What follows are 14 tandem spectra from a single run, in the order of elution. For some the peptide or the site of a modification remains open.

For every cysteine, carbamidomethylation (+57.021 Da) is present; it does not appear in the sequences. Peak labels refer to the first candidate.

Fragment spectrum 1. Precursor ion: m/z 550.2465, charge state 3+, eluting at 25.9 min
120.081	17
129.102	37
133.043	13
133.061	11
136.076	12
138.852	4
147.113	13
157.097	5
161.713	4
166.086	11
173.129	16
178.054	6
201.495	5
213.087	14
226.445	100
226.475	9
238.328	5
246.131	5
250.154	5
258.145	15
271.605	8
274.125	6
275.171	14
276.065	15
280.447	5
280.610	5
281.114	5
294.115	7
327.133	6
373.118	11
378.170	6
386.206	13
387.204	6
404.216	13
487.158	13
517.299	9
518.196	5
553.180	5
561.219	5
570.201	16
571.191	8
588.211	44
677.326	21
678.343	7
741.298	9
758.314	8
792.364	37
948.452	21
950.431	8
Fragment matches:
129.10  y1-H2O
133.04  a1
147.11  y1
157.10  int. GV
213.09  int. PD
258.15  y2-NH3
274.13  int. CI
275.17  y2
276.07  int. DC
327.13  int. PDN
373.12  b3
386.21  y3-H2O
404.22  y3
487.16  b4
517.30  y4
518.20  int. DCIE
570.20  b5-H2O
571.19  b5-NH3
588.21  b5
677.33  y5
741.30  b7-NH3
758.31  b7
792.36  y6
948.45  y8
Possible sequences:
  CPDNTLGVDCIEQK | 99%
Mods: only the fixed ones
Calculated mass: 1647.7233 Da
Error: -3.4 ppm
Matched intensity: 57%
Bonds covered: 11 of 13
Observed mass: 1647.718 Da
Order not shown by the fragments: C1-D3

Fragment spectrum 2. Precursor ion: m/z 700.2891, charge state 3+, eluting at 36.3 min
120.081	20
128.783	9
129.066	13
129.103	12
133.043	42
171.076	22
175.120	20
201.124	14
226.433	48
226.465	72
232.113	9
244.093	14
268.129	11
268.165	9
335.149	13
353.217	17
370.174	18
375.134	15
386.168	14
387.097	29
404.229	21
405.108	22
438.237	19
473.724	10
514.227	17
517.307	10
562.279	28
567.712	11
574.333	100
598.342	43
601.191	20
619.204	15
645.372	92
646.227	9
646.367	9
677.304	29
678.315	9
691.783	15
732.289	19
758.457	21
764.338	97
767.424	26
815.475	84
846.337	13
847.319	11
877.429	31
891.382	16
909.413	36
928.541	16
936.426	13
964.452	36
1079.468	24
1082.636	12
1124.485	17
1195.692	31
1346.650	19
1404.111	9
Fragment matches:
133.04  imm(C(cam))
175.12  y1
335.15  y2
375.13  int. DCV
387.10  b3-H2O
405.11  b3
473.72  y8-H2O^2
562.28  y4
601.19  b5-H2O
619.20  b5
677.30  y5
732.29  b6
764.34  y6
846.34  b7
877.43  y7
964.45  y8
1124.49  y9
Possible sequences:
  EDCVDINECSLSDNLCR | 99%
Mods: only the fixed ones
Calculated mass: 2097.8402 Da
Error: +2.5 ppm
Matched intensity: 32%
Bonds covered: 12 of 16
Observed mass: 2097.845 Da
Order not shown by the fragments: E1-C3, V4-D5, N14-L15

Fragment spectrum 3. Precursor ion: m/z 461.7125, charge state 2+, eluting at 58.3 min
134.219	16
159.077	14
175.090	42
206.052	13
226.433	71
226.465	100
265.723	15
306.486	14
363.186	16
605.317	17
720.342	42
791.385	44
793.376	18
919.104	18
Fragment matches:
175.09  a2
363.19  y3
605.32  y5
720.34  y6
791.39  y7
Possible sequences:
  MADELSEK | 99%
Mods: none
Calculated mass: 921.4113 Da
Error: -1.0 ppm
Matched intensity: 37%
Bonds covered: 4 of 7
Observed mass: 921.410 Da
Order not shown by the fragments: E4-L5, S6-K8

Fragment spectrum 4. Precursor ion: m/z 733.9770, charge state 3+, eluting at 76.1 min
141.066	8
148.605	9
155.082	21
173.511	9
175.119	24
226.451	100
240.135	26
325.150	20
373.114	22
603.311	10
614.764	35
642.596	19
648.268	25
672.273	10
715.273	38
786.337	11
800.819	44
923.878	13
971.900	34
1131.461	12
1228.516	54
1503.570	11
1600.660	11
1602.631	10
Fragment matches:
141.07  b2-H2O
155.08  int. PG
175.12  y1
240.14  b3-H2O
614.76  y10^2
648.27  y17^3
672.27  y11^2
786.34  y5
800.82  y13^2
971.90  y17^2
1131.46  y9
1228.52  y10
1503.57  y12
1600.66  y13
Possible sequences:
  GTVPGSTPCDPNSGSCYCKR | 90%
Mods: only the fixed ones
Calculated mass: 2198.9143 Da
Error: -2.3 ppm
Matched intensity: 57%
Bonds covered: 8 of 19
Observed mass: 2198.909 Da
Order not shown by the fragments: G1-V3, P4-T7, N12-S15, C16-K19

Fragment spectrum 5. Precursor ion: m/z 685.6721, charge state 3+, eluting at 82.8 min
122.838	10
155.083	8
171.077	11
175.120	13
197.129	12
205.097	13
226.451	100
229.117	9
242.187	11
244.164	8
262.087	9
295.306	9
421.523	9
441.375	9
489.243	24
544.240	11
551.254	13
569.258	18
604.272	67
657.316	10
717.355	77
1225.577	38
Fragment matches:
175.12  y1
197.13  a2
242.19  int. LK
489.24  y4
551.25  b5-H2O
569.26  b5
604.27  y5
717.36  y6
1225.58  b11
Possible sequences:
  (-17.03)-QIENTLKEGNDILDEANR | 90%
Mods: cyclisation to pyroglutamate on the N-terminus
Calculated mass: 2053.9916 Da
Error: +1.4 ppm
Matched intensity: 56%
Bonds covered: 6 of 17
Observed mass: 2053.994 Da
Order not shown by the fragments: Q1-T5, L6-D11, E15-N17

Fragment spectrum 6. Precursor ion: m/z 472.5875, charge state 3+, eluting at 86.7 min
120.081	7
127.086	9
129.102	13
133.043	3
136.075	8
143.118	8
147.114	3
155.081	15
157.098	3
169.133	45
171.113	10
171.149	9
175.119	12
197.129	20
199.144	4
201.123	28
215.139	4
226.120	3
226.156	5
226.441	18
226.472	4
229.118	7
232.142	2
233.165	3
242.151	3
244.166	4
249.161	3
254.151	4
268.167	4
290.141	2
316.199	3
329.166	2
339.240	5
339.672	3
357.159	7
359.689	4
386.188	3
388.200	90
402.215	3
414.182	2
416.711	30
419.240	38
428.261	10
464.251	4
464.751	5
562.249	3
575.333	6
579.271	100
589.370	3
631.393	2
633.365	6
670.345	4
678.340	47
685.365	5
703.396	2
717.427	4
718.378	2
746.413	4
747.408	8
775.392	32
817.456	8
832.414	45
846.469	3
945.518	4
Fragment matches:
175.12  y1
201.12  a2
229.12  b2
232.14  y2
316.20  y6^2
464.25  y9-H2O^2
464.75  y9-NH3^2
631.39  y6
670.35  b6
746.41  y7
817.46  y8
945.52  y9
Possible sequences:
  DLELQADSAIKGR | 90%
Mods: none
Calculated mass: 1414.7416 Da
Error: -0.7 ppm
Matched intensity: 11%
Bonds covered: 7 of 12
Observed mass: 1414.741 Da
Order not shown by the fragments: D1-L2, E3-L4, S8-K11

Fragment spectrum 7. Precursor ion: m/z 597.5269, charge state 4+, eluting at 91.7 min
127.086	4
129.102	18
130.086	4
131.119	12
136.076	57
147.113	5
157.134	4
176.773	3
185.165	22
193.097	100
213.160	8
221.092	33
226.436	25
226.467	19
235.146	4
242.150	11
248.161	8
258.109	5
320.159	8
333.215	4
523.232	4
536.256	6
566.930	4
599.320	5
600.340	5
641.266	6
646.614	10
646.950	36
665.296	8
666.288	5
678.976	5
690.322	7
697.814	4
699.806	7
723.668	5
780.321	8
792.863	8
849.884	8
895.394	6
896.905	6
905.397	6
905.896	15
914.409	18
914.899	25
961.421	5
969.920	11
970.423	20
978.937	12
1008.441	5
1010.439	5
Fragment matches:
129.10  y1-H2O
130.09  y1-NH3
136.08  imm(Y)
147.11  y1
185.17  int. VL-CO
193.10  a2
213.16  int. VL
221.09  b2
242.15  int. LQ
248.16  y2
258.11  int. QE
320.16  b3
536.26  y4
665.30  y5
690.32  b12^2
780.32  y6
905.40  y15-NH3^2
1008.44  y8
Possible sequences:
  GYVLQEDGKTCKDLDECQTK | 90%
Mods: only the fixed ones
Calculated mass: 2386.0781 Da
Error: +0.2 ppm
Matched intensity: 51%
Bonds covered: 8 of 19
Observed mass: 2386.078 Da
Order not shown by the fragments: G1-Y2, L4-K12, D13-L14, C17-Q18

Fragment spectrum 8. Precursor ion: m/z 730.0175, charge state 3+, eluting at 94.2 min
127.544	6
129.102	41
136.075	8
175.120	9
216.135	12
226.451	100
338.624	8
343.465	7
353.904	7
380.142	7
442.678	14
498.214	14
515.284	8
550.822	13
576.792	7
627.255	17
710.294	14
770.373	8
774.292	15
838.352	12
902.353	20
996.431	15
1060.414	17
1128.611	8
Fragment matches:
136.08  imm(Y)
175.12  y1
216.14  b2
442.68  y6-H2O^2
498.21  y3
515.28  b9^2
627.26  y4
710.29  y5-CH4SO
774.29  y5
838.35  y6-CH4SO
902.35  y6
1060.41  y8
Possible sequences:
  SKIQKLESDVSAQM(+15.99)EYCR | 90%
Mods: oxidation on M14
Calculated mass: 2187.0300 Da
Error: +0.3 ppm
Matched intensity: 41%
Bonds covered: 8 of 17
Observed mass: 2187.031 Da
Order not shown by the fragments: S1-K2, I3-D9, S11-A12, Y16-C17

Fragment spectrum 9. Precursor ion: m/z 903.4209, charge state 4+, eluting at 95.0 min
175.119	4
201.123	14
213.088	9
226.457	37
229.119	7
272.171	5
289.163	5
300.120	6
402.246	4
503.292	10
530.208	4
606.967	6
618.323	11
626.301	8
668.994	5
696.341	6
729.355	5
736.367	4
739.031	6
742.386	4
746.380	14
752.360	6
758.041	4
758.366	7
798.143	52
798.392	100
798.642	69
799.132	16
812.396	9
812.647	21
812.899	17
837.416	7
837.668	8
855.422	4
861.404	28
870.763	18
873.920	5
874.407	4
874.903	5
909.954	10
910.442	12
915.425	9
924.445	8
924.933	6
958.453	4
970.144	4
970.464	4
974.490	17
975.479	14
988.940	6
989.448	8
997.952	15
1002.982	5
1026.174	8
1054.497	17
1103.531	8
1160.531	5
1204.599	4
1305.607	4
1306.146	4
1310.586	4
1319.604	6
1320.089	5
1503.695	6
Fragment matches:
175.12  y1
201.12  a2
229.12  b2
289.16  y2
300.12  int. PDS
402.25  y3
503.29  y4
530.21  int. PDSTE
618.32  y5
729.36  y6-NH3
746.38  y6
752.36  y13^2
861.40  y7
873.92  b15^2
915.43  b16-H2O^2
924.45  b16^2
974.49  y8
988.94  b17-H2O^2
989.45  b17-NH3^2
997.95  b17^2
1054.50  b18^2
1103.53  y9
1160.53  b20^2
1204.60  y10
1310.59  b23-NH3^2
1503.70  y13
Possible sequences:
  DIASTPHELYRNDYATM(+15.99)LPDSTEIDQDTINR | 99%
Mods: oxidation on M17
Calculated mass: 3609.6529 Da
Error: +0.4 ppm
Matched intensity: 31%
Bonds covered: 16 of 30
Observed mass: 3609.654 Da
Order not shown by the fragments: D1-I2, A3-A15, P19-D20

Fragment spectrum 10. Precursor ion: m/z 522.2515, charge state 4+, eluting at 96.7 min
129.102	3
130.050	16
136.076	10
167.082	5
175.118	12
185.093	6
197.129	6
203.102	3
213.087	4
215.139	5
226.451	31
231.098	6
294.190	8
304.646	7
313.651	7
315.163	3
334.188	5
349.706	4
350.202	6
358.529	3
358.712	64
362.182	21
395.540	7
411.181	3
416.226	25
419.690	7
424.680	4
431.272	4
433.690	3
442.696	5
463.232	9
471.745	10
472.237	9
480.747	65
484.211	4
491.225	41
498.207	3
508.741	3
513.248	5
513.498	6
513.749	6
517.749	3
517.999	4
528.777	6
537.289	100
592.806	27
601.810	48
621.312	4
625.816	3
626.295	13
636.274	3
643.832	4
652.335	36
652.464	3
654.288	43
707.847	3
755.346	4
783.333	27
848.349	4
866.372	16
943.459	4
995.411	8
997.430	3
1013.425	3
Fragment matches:
136.08  imm(Y)
175.12  y1
197.13  a2
203.10  int. ET-CO
213.09  int. ET-H2O
231.10  int. ET
294.19  y4^2
334.19  a3
349.71  y5-H2O^2
350.20  y5-NH3^2
358.53  y8^3
358.71  y5^2
362.18  b3
416.23  y6^2
431.27  y3
433.69  b7-H2O^2
442.70  b7^2
463.23  a4
471.75  y7-H2O^2
472.24  y7-NH3^2
480.75  y7^2
491.23  b4
498.21  b8-H2O^2
517.75  p-H2O^4
518.00  p-NH3^4
528.78  y8-NH3^2
537.29  y8^2
592.81  y9-H2O^2
601.81  y9^2
626.30  a5
636.27  b5-H2O
652.34  y10^2
654.29  b5
707.85  y11-H2O^2
783.33  b6
866.37  b7-H2O
943.46  y7-NH3
995.41  b8-H2O
1013.43  b8
Possible sequences:
  (-17.03)-QLHEYETELEDERKQR | 99%
Mods: cyclisation to pyroglutamate on the N-terminus
Calculated mass: 2084.9763 Da
Error: +0.3 ppm
Matched intensity: 82%
Bonds covered: 12 of 15
Observed mass: 2084.977 Da
Order not shown by the fragments: Q1-H3, K14-Q15

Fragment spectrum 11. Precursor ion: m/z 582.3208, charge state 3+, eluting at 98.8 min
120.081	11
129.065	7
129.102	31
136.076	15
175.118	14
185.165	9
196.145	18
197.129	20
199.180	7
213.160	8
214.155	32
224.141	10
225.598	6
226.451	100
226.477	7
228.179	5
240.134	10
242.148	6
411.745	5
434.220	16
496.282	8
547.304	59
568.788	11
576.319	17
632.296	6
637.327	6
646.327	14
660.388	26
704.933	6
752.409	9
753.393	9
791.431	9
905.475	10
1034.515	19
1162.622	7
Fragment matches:
175.12  y1
185.17  int. LV-CO
213.16  int. LV
214.16  a2
224.14  b2-H2O
242.15  b2
411.75  b7-H2O^2
434.22  y3
547.30  y4
576.32  p-H2O^3
637.33  y10-H2O^2
646.33  y10^2
660.39  y5
752.41  y12^2
791.43  y6
905.48  y7
1034.52  y8
1162.62  y9
Possible sequences:
  QILVEKENMILQMR | 99%
Mods: none
Calculated mass: 1743.9375 Da
Error: +1.7 ppm
Matched intensity: 50%
Bonds covered: 10 of 13
Observed mass: 1743.941 Da
Order not shown by the fragments: Q1-I2, L3-V4, Q12-M13

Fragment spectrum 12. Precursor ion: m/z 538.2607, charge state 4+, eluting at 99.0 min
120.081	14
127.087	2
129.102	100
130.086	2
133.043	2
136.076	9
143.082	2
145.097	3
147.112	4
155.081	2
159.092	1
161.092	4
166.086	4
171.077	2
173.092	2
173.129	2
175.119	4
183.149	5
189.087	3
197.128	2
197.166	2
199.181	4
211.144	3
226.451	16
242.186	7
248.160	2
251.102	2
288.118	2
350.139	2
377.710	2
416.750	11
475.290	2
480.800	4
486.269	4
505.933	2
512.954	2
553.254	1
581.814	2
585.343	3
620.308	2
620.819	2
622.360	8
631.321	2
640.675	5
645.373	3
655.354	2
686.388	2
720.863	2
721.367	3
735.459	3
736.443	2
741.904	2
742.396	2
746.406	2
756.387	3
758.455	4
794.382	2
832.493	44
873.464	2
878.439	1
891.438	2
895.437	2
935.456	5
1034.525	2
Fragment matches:
120.08  imm(F)
136.08  imm(Y)
161.09  a2
171.08  b2-H2O
175.12  y1
189.09  b2
581.81  y10^2
655.35  y11^2
720.86  y12^2
721.37  y12^2 isotope
756.39  y13^2
878.44  y7
895.44  y15^2
935.46  y8
1034.53  y9
Possible sequences:
  TSTADYAMFKVGPEADKYR | 99%
Mods: none
Calculated mass: 2149.0150 Da
Error: -0.6 ppm
Matched intensity: 17%
Bonds covered: 10 of 18
Observed mass: 2149.014 Da
Order not shown by the fragments: T1-S2, T3-A4, D5-Y6, P13-Y18

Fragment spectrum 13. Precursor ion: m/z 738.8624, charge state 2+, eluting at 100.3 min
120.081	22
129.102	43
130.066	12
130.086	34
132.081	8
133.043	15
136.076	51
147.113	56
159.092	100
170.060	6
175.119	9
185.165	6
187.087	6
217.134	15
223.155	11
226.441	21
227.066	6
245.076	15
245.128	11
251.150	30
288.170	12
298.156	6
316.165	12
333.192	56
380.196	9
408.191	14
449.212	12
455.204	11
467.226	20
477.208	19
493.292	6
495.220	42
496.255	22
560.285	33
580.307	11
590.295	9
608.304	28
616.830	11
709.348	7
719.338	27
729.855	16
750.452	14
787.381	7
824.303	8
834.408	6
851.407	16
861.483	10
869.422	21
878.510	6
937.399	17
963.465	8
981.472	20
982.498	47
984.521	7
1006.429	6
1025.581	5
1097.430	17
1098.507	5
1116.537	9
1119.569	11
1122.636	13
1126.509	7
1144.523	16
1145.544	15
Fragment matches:
120.08  imm(F)
129.10  y1-H2O
130.09  y1-NH3
136.08  imm(Y)
147.11  y1
159.09  imm(W)
217.13  int. PF-CO
223.16  int. LH-CO
227.07  b2-H2O
245.08  b2
245.13  int. PF
251.15  int. LH
316.17  y2-NH3
333.19  y2
408.19  int. PFY
467.23  a4
477.21  b4-H2O
495.22  b4
496.26  y3
560.29  y8^2
580.31  a5
590.30  b5-H2O
608.30  b5
616.83  y9^2
719.34  b6-H2O
729.86  p-H2O^2
834.41  b7
851.41  y6-H2O
869.42  y6
963.47  b8-H2O
981.47  b8
982.50  y7
1116.54  a9
1119.57  y8
1126.51  b9-H2O
1144.52  b9
Possible sequences:
  EDLHLEPFYWK | 99%
Mods: none
Calculated mass: 1475.7085 Da
Error: +1.2 ppm
Matched intensity: 76%
Bonds covered: 8 of 10
Observed mass: 1475.710 Da
Order not shown by the fragments: E1-D2, E6-P7

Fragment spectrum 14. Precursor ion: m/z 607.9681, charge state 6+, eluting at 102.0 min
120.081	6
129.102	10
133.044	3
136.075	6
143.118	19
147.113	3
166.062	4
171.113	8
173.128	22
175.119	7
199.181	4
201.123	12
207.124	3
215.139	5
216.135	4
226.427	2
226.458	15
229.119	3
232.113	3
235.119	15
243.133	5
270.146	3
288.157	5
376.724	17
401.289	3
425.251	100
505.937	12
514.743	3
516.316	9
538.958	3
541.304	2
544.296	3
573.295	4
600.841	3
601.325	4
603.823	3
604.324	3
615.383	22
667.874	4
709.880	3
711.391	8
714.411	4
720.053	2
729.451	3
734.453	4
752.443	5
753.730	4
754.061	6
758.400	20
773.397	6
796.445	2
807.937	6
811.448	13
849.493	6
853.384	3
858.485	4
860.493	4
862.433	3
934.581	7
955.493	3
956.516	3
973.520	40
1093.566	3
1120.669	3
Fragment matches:
133.04  imm(C(cam))
175.12  y1
215.14  a2
243.13  b2
505.94  y13^3
538.96  y14^3
573.30  y9-NH3^2
709.88  y12^2
758.40  y13^2
807.94  y14^2
Possible sequences:
  IESSSSHVAEGETLDLNCVVPGQAHAQVTWHKR | 60%
Observed mass: 3641.765 Da
Looks chimeric with: SLSLSKLEDPHVDIIR, charge 3, m/z 608.01; its peaks: b2 201.12, b3 288.16, y3 401.29, y4 516.32, y5 615.38, b7 729.45, y6 752.44, y7 849.49, b9 973.52, y9 1093.57

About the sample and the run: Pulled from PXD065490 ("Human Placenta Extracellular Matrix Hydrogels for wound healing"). The sample was sourced from Homo sapiens. The study develops injectable hydrogels from decellularized human placental extracellular matrix, with and without tannic acid crosslinking, for wound healing. Proteomics was used to characterise the protein content of the decellularized placental matrix; the runs form no compared groups. Conditions of this sample: material: decellularized placental extracellular matrix. Peptides were generated by digestion with trypsin. Data acquired on Orbitrap Exploris 480.